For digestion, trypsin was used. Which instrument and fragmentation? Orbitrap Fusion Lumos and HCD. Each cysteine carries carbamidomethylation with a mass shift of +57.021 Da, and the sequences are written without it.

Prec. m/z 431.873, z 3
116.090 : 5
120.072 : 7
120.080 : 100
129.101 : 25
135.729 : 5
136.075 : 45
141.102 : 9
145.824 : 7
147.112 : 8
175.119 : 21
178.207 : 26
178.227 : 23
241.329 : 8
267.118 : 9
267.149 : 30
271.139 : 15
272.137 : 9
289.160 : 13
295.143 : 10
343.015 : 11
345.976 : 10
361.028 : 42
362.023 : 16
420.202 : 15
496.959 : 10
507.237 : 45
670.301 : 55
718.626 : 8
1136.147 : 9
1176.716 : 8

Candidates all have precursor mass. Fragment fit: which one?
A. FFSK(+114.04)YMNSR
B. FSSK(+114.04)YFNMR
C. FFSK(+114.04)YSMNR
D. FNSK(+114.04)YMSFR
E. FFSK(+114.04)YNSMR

Candidate C.

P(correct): 0.99
Annotated peaks: y1 +R = 175.12; y2 +N = 289.16; y3 +M = 420.20; y4 +S = 507.24; y5 +Y = 670.30; b2 +FF = 295.14; y2-NH3 = 272.14; a2 = 267.15; F immonium = 120.08; Y immonium = 136.08